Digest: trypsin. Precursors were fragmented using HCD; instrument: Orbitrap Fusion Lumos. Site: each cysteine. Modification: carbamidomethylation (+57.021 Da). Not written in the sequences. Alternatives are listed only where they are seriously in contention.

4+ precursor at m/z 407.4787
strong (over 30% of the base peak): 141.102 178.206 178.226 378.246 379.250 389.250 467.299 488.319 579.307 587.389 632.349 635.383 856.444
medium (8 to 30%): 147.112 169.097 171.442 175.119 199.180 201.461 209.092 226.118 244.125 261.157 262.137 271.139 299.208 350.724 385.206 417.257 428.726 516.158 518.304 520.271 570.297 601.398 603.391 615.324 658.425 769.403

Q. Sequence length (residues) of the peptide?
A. Peptide length = 13 residues.

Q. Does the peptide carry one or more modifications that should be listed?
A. Yes, a diglycine remnant of ubiquitin on K12.

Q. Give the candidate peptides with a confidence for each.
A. {"LLDKTTVSHNTK(+114.04)R": "99%"}

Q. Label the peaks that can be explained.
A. 632.35 -> y4+, 579.31 -> y9++, 856.44 -> y6+, 199.18 -> a2+, 518.30 -> y3+, 428.73 -> y6++, 385.21 -> y5++, 175.12 -> y1+, 769.40 -> y5+, 570.30 -> y9-H2O++, 520.27 -> y8-NH3++, 417.26 -> y2+, 615.32 -> y4-NH3+

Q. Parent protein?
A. NADH-cytochrome b5 reductase 1 (CYB5R1, Q9UHQ9), residues 51 to 63.

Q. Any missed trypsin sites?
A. 1; cleavage was missed after K4.

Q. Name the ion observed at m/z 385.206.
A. m/z 385.206 represents y5++, namely the last 5 residues (HNTKR), charge 2+.

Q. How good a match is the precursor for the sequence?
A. Calculation gives m/z 407.4785, hence an error of +0.5 ppm.